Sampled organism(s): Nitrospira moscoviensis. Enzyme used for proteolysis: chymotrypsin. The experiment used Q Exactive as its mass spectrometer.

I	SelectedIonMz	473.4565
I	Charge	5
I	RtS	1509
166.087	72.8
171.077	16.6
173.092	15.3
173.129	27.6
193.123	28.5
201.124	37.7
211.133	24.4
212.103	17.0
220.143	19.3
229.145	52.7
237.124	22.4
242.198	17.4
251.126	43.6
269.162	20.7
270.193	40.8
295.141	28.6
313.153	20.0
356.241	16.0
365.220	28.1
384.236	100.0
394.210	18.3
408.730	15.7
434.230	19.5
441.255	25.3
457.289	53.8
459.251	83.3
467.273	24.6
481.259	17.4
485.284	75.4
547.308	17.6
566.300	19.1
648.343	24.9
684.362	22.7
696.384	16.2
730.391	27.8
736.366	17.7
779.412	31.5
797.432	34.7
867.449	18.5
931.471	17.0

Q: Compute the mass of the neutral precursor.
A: Evaluating 5 × (m/z − 1.00728) gives 2362.246 Da.

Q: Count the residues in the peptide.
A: Residues: 22.

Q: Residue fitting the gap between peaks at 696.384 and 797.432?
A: Here the gap is 101.048, a match for threonine (T) with its residue mass of 101.048.

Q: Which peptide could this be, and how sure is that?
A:
1. RINTPGGTVTASDIIHHEVKAF - secure, 99%

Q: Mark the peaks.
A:
* 384.236 = b3
* 485.284 = b4
* 166.087 = y1
* 457.289 = a4
* 270.193 = b2
* 201.124 = internal-TV
* 797.432 = b8
* 779.412 = b8-H2O
* 295.141 = internal-NTP-H2O
* 365.220 = y3
* 730.391 = y6
* 173.129 = internal-TV-CO
* 648.343 = y11(2+)
* 467.273 = b4-H2O
* 237.124 = y2
* 313.153 = internal-NTP
* 434.230 = y7(2+)
* 867.449 = y7
* 547.308 = y9(2+)
* 242.198 = a2
* 931.471 = y18-NH3(2+)
* 212.103 = internal-PGG
* 696.384 = b7
* 356.241 = a3
* 173.092 = internal-TA

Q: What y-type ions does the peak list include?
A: y1, y2, y3, y6, y7, y9 and y11.